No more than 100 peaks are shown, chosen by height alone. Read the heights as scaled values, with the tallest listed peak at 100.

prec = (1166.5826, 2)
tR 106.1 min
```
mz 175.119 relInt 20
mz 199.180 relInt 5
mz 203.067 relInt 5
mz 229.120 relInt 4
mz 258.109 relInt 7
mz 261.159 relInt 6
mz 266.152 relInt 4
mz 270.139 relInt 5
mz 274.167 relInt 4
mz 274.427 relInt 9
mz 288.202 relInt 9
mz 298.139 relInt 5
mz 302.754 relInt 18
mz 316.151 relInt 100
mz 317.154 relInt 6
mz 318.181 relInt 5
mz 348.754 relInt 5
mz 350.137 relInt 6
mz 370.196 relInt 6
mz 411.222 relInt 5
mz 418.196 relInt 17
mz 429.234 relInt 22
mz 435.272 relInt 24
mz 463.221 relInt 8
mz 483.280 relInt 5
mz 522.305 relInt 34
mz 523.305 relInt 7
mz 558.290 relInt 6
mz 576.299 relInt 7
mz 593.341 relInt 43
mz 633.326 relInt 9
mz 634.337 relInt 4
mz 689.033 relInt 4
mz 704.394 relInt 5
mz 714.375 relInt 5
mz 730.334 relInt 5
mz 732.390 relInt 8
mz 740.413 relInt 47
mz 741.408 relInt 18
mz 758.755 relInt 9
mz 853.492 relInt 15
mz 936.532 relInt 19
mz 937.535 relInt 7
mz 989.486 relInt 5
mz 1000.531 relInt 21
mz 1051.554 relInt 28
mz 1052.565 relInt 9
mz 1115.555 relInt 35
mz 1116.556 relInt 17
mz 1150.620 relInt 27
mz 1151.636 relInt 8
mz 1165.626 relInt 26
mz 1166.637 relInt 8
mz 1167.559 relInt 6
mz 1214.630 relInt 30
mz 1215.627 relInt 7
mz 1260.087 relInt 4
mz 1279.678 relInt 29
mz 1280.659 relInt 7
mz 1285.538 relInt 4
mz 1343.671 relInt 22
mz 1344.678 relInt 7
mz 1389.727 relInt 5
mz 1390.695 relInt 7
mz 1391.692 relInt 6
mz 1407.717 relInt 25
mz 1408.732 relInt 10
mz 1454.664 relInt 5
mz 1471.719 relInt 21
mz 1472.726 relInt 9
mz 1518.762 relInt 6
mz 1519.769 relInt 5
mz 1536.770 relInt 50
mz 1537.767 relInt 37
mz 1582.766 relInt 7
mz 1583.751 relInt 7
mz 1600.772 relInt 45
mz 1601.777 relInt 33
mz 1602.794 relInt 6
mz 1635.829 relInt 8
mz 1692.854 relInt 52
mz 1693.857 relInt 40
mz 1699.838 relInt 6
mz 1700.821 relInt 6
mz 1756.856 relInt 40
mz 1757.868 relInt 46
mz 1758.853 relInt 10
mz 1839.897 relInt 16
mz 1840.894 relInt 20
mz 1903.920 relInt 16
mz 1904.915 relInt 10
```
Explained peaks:
175.119: y1 +R
288.202: y2 +I
435.272: y3 +F
522.305: y4 +S
593.341: y5 +A
740.413: y6 +F
853.492: y7 +I
1000.531: y8 +M(+15.99)
1115.555: y9 +D
1214.630: y10 +V
1343.671: y11 +E
1471.719: y12 +Q
1600.772: y13 +E
1699.838: y14 +V
1756.856: y15 +G
1903.920: y16 +F
203.067: b2 +SD
316.151: b3 +L
429.234: b4 +L
576.299: b5 +F
633.326: b6 +G
732.390: b7 +V
989.486: b9 +EQ
936.532: y8-CH4SO
1051.554: y9-CH4SO
1150.620: y10-CH4SO
1536.770: y13-CH4SO
1582.766: y13-H2O
1635.829: y14-CH4SO
1692.854: y15-CH4SO
298.139: b3-H2O
411.222: b4-H2O
558.290: b5-H2O
714.375: b7-H2O
704.394: a7
229.120: internal DL
258.109: internal EQ
261.159: internal LF
318.181: internal LFG
317.154: b3 iso1
523.305: y4 iso1
937.535: y8-CH4SO iso1
1052.565: y9-CH4SO iso1
1116.556: y9 iso1
1215.627: y10 iso1
1344.678: y11 iso1
1472.726: y12 iso1
1537.767: y13-CH4SO iso1
1601.777: y13 iso1
1602.794: y13 iso2
1693.857: y15-CH4SO iso1
1757.868: y15 iso1
1904.915: y16 iso1
Possible peptides:
- SDLLFGVEQEVDM(+15.99)IFASFIR | 0.99
Formula: C106H162N24O33S | Theoretical neutral mass: 2331.1457 Da | Precursor mass error: +2.1 ppm | Matched intensity: 75% | Bond coverage: 18 of 19

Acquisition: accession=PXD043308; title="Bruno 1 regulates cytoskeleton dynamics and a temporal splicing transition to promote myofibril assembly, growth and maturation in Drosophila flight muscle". This sample is of Drosophila melanogaster origin. Experimental condition: material: flight muscle. Peptides were generated by digestion with trypsin. Instrument: Q Exactive HF; fragmentation: HCD.